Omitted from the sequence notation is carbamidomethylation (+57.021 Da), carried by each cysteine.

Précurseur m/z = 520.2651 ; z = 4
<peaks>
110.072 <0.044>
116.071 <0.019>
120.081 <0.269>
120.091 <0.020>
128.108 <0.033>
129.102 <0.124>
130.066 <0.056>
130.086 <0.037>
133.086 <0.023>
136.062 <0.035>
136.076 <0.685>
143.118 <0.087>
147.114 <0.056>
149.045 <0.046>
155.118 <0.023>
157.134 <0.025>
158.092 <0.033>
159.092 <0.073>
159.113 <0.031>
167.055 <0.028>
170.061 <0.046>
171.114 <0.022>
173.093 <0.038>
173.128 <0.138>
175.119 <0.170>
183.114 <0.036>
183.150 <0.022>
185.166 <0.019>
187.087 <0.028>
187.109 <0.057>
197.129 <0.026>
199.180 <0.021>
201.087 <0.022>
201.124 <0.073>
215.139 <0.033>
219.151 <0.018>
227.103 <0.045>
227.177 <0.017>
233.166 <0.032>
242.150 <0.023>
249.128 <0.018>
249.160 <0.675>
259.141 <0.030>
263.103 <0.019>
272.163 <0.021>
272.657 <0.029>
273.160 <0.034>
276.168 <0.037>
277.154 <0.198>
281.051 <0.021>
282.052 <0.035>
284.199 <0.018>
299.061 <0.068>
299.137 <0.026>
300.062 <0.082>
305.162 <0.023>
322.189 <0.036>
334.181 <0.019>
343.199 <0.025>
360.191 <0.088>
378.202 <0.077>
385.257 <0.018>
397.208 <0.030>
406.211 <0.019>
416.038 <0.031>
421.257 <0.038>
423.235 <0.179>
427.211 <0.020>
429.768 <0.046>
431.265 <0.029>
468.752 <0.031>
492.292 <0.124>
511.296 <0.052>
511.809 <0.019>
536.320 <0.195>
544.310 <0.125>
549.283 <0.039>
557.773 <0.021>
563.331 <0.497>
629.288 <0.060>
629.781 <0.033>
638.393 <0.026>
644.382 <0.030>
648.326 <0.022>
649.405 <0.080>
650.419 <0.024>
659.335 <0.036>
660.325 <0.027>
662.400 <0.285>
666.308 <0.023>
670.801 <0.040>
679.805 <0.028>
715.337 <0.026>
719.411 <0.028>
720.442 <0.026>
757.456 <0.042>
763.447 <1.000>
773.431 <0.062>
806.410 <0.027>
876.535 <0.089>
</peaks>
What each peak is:
- 175.119: y1 +R
- 276.168: y2 +T
- 423.235: y3 +F
- 536.320: y4 +L
- 649.405: y5 +I
- 720.442: y6 +A
- 660.325: y16(3+)
- 187.109: b2 +VS
- 629.288: b10(2+)
- 679.805: b11(2+) +T
- 158.092: y1-NH3
- 259.141: y2-NH3
- 406.211: y3-NH3
- 549.283: b5-H2O
- 670.801: b11-H2O(2+)
- 159.113: a2
- 110.072: imm H
- 120.081: imm F
- 136.076: imm Y
- 159.092: imm W
Proposed sequence: VSDKHPEYWDTAILFTR
Probability correct: 0.99
Elemental formula: C96H140N24O28; Monoisotopic mass: 2077.0269 Da; Error: +2.1 ppm; Intensity explained: 27%; Backbone bonds with an ion: 9 of 16; Protein's organism: Homo sapiens; Observed mass: 2077.031 Da

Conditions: The sample analysed here came from Homo sapiens. Sample details: material: integrin adhesion complexes from keratinocytes; time: 72 h culture; extract: DTBP-crosslinked integrin adhesion complex isolation, in-gel trypsin digestion. Digestion enzyme: trypsin. MS used: Q Exactive HF.